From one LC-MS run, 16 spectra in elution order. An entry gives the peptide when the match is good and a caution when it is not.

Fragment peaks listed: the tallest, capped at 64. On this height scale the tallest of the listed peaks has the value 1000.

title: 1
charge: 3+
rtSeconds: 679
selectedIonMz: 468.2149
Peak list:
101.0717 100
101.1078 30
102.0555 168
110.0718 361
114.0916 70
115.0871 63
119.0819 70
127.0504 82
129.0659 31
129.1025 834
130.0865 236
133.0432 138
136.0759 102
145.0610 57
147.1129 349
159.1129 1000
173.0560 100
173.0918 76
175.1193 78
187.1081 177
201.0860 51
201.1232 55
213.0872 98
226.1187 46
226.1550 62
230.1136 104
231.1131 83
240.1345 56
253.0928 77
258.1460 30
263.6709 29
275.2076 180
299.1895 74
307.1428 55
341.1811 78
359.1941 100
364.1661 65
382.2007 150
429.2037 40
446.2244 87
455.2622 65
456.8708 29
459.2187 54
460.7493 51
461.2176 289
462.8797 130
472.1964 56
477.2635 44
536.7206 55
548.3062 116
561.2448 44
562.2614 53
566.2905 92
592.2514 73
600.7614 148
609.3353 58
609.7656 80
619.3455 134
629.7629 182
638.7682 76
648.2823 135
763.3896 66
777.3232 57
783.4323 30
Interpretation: no peptide assigned
Several fragments fit a peptide of similar m/z: TQKPVAESDSPDK, 3+, precursor 467.90. Ions: y1 147.1129, b2 230.1136, y3 359.1941, y4 446.2244, b4 455.2622, y6 648.2823, y7 777.3232

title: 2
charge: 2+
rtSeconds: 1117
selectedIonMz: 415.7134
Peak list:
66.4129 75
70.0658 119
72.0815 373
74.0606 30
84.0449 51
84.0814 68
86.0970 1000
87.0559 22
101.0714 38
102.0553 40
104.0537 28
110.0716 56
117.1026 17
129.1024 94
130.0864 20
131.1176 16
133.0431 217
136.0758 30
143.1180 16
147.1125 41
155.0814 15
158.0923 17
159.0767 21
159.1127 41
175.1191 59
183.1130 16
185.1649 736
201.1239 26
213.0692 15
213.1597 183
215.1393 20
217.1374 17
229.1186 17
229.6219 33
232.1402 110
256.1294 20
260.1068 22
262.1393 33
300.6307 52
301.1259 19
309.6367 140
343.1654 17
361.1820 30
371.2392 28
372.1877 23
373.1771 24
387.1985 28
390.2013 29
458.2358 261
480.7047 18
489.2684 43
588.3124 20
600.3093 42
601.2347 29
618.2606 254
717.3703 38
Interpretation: unknown

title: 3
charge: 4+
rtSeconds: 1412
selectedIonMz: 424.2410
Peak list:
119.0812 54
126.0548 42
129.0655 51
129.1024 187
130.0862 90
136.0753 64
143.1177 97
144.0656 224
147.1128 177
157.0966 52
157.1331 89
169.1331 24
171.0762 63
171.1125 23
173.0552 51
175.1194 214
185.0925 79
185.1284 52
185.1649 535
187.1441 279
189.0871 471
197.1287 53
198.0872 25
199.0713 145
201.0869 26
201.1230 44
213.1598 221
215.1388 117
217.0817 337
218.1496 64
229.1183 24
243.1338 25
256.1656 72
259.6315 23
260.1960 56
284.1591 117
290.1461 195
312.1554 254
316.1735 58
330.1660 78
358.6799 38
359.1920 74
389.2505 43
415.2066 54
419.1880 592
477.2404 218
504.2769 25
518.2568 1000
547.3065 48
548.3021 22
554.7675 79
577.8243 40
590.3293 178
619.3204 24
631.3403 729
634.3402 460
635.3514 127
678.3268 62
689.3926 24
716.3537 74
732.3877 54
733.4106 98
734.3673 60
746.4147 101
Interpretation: unassigned

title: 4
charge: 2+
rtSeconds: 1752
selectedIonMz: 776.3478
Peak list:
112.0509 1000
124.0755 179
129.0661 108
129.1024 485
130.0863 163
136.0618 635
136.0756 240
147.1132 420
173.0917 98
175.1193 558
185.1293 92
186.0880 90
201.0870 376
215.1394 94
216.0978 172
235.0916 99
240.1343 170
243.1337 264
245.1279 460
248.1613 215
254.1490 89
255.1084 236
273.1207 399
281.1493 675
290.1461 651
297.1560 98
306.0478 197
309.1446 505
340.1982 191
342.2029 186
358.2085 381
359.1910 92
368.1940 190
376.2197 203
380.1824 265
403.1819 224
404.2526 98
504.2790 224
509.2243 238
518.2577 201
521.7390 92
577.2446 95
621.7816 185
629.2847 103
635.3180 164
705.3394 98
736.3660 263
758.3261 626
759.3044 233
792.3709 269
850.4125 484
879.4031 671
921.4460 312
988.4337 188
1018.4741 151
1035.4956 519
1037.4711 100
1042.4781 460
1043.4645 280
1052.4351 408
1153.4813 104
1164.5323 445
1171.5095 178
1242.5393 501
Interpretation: no reliable match
Several fragments fit a peptide of similar m/z: AGGSLENANTMQQTK, 2+, precursor 775.37. Ions: b2 129.0661, y1 147.1132, b3 186.0880, y2 248.1613, b4 273.1207, y3 376.2197, y4 504.2790, b7 629.2847, y5 635.3180, y6 736.3660, y7 850.4125, y8 921.4460, y9 1035.4956, y10 1164.5323

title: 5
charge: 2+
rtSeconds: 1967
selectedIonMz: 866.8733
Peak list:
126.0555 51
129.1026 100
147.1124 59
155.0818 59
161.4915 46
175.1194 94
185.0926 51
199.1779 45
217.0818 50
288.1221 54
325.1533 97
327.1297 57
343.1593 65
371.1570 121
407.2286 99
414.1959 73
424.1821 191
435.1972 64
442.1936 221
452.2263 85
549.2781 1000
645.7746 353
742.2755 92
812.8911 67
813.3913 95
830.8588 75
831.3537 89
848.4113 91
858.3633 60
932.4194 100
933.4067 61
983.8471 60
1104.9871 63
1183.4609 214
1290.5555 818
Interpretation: no confident match

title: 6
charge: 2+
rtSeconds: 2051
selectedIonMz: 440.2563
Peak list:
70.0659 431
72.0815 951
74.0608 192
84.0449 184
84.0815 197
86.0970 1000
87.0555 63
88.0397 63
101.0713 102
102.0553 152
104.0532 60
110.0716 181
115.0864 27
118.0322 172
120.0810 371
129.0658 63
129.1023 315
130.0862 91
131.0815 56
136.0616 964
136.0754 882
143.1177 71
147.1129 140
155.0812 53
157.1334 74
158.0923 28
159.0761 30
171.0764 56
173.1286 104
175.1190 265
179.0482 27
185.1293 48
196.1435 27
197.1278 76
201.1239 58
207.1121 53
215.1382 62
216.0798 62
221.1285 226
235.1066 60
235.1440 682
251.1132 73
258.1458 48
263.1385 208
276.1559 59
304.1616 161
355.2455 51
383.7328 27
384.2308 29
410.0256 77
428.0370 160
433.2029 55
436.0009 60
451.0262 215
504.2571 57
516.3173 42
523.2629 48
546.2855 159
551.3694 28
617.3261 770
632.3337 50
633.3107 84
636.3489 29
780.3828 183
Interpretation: [+42.0106]-AHILGQAK
Confidence in the match: 30%
Alternatives: other (prob. 70%)
Peak assignments: immonium L/I 86.0970, y1-H2O 129.1023, immonium K-NH3 84.0815, immonium Q-NH3 84.0449, immonium H 110.0716, y1 147.1129, immonium Q 101.0713, y1-NH3 130.0862, b2 251.1132, y2-NH3 201.1239, y5 516.3173, y7++ 383.7328

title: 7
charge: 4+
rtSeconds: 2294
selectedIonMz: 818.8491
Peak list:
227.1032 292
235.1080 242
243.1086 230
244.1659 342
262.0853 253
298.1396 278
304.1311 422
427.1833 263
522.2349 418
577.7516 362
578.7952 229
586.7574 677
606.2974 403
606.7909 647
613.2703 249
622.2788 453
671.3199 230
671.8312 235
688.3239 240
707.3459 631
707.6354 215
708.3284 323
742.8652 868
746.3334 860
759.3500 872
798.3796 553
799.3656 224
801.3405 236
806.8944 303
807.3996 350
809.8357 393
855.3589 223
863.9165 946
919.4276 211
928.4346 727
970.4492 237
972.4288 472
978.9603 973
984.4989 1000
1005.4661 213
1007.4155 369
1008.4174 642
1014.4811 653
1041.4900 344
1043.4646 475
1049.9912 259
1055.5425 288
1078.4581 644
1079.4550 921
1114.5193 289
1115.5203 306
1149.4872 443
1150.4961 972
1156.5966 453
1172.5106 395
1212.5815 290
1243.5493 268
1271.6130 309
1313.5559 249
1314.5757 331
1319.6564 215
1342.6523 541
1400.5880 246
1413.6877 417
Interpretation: unknown

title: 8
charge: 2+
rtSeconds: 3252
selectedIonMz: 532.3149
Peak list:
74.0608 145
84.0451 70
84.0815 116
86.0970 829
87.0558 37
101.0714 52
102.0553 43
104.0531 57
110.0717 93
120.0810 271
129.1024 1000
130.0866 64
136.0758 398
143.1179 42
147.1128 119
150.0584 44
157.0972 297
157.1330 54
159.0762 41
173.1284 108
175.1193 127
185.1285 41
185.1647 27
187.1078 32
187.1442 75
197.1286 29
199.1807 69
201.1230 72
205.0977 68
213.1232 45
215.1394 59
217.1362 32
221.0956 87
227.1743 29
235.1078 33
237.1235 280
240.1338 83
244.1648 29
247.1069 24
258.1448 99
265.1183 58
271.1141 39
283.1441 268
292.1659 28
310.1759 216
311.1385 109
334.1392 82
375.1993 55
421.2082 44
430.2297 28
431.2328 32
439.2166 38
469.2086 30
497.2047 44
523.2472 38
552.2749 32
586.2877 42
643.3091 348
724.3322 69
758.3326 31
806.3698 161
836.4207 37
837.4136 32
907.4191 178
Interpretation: none found

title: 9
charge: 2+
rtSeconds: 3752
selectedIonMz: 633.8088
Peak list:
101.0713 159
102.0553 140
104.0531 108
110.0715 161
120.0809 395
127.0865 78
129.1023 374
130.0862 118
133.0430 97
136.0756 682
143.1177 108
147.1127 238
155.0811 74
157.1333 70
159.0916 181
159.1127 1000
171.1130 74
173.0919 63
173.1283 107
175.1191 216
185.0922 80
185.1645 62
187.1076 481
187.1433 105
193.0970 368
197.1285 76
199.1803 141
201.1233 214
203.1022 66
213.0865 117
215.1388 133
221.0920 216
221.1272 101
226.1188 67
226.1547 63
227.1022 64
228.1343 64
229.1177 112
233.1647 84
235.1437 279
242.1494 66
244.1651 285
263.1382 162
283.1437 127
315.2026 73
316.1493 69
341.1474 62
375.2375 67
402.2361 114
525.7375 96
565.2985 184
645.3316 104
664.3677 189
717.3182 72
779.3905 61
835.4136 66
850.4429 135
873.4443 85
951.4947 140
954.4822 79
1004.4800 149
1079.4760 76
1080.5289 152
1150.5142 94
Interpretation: YVMDIEGGNLR
Confidence in the match: 55%
Alternatives: other (prob. 45%)
Peak assignments: immonium Y 136.0756, a2 235.1437, y1 175.1191, b2 263.1382, y9 1004.4800, immonium E 102.0553, immonium M 104.0531, y6 645.3316, y8 873.4443

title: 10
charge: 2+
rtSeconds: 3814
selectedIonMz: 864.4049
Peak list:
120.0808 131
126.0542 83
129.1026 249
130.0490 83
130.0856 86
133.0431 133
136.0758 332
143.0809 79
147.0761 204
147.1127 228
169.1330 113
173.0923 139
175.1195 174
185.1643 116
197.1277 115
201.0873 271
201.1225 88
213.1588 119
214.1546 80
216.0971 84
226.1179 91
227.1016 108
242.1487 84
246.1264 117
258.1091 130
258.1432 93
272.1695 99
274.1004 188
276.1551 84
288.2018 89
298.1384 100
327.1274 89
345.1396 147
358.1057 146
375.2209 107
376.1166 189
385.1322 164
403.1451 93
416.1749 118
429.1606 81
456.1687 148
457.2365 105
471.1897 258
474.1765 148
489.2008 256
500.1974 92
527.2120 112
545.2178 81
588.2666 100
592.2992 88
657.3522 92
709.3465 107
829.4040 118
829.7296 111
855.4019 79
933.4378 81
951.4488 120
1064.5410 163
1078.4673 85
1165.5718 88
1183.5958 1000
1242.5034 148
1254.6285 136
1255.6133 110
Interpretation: AESDAAPSDNLSISHLT
Confidence in the match: 85%
Alternatives: other (prob. 15%)
Peak assignments: y11 1183.5958, b2 201.0873, internal-SDA 274.1004, b4-H2O 385.1322, b5 474.1765, b5-H2O 456.1687, internal-SDAA 345.1396, a2 173.0923, y12 1254.6285, internal-DAA 258.1091, b6-H2O 527.2120, y4 457.2365, b4 403.1451, y6 657.3522, y11++ 592.2992, y11-H2O 1165.5718, b6 545.2178, parent-H2O++ 855.4019

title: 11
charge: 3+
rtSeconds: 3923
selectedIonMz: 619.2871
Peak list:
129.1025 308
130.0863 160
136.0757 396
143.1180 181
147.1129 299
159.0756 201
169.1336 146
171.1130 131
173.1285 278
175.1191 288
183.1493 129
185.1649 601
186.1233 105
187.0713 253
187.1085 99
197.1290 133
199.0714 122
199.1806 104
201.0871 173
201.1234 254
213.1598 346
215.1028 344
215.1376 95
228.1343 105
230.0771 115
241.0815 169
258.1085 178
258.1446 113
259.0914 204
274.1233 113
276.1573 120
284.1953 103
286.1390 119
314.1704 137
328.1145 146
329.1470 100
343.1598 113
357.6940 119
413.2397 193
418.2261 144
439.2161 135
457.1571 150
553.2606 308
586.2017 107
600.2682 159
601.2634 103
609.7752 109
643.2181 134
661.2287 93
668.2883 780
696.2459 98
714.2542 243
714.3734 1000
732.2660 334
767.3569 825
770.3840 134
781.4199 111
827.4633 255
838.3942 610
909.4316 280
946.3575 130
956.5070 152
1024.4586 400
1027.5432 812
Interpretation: none found

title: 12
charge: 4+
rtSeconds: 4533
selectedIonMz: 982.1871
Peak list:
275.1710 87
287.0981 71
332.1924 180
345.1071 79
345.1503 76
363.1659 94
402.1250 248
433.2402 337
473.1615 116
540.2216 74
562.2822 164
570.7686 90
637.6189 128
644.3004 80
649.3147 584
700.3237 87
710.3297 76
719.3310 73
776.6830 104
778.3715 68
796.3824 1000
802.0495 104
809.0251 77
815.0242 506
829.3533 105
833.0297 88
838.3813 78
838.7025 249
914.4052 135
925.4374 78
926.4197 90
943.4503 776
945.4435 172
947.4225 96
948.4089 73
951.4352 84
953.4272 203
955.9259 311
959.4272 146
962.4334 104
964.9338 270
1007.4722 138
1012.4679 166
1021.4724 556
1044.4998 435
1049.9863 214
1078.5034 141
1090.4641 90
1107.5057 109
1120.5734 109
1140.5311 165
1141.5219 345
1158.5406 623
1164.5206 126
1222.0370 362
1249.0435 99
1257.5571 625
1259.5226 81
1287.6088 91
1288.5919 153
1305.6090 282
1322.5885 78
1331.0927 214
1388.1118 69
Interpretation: not identified

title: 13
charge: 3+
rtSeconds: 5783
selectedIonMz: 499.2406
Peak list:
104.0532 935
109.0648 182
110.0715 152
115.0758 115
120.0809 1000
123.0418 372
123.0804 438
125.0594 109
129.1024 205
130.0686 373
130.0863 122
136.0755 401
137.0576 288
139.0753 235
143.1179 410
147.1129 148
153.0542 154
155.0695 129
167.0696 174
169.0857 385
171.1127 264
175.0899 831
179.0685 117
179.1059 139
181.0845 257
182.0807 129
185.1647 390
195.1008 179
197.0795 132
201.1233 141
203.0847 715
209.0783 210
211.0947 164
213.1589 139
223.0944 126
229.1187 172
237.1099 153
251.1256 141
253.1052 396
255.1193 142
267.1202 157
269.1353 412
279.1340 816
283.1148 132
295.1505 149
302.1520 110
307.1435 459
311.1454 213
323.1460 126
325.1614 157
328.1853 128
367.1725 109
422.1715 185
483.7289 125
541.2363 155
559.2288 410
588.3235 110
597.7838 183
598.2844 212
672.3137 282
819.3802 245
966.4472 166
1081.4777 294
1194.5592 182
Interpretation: unknown

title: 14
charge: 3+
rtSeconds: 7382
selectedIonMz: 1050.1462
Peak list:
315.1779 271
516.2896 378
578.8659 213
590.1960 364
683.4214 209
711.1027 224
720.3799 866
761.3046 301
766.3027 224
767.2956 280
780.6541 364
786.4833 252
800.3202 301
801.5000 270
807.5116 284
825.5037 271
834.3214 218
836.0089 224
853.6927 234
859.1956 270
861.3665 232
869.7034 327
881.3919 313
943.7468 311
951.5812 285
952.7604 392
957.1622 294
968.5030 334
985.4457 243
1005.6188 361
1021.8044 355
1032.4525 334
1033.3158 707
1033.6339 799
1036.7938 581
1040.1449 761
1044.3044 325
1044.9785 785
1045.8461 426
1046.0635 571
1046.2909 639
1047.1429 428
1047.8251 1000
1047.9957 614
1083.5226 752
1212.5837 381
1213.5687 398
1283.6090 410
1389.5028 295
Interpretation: none found

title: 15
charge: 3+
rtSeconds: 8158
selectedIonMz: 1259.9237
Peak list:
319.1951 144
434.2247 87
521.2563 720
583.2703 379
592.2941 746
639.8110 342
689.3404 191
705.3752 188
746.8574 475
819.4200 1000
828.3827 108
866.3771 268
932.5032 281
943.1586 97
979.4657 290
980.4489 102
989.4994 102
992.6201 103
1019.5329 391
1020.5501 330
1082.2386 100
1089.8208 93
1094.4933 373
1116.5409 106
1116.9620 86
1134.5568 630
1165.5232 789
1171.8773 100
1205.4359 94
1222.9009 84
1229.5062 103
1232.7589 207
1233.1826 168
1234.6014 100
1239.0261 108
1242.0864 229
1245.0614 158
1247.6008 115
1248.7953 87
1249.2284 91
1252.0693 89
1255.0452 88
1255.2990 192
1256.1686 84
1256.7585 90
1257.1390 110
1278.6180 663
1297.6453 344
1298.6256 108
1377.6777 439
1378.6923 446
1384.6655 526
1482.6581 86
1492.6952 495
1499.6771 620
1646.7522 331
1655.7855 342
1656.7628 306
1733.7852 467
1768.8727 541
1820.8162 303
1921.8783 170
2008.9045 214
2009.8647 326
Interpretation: unidentified

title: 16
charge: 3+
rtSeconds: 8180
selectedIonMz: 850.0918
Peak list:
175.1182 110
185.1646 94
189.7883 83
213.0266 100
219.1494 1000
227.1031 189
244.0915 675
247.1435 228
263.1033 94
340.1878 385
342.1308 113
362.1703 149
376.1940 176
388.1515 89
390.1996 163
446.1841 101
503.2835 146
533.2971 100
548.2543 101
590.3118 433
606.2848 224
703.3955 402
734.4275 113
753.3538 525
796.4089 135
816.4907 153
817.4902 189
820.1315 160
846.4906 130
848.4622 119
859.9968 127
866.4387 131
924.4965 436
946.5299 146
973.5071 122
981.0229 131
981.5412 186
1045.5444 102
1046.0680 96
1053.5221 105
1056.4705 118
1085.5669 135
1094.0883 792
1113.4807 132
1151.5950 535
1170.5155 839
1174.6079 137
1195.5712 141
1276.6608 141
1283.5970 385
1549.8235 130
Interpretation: ENIPEIVDELILGC[+57.0215]SLFTESNR
Confidence in the match: 90%
Peak assignments: y10 1170.5155, b2 244.0915, y6 753.3538, y11 1283.5970, internal-IPE 340.1878, y5 606.2848, y3 376.1940, y9 1113.4807, y7 866.4387, y1 175.1182, y9-H2O++ 548.2543

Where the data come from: The material is from Giardia lamblia ATCC 50803. Sample conditions: material: trophozoite cells; medium: TYI-S-33; strain: WB-C6; genotype: parental, metronidazole sensitive. Cleavage enzyme: trypsin. Fragment spectra were generated by HCD and measured on Q Exactive Plus.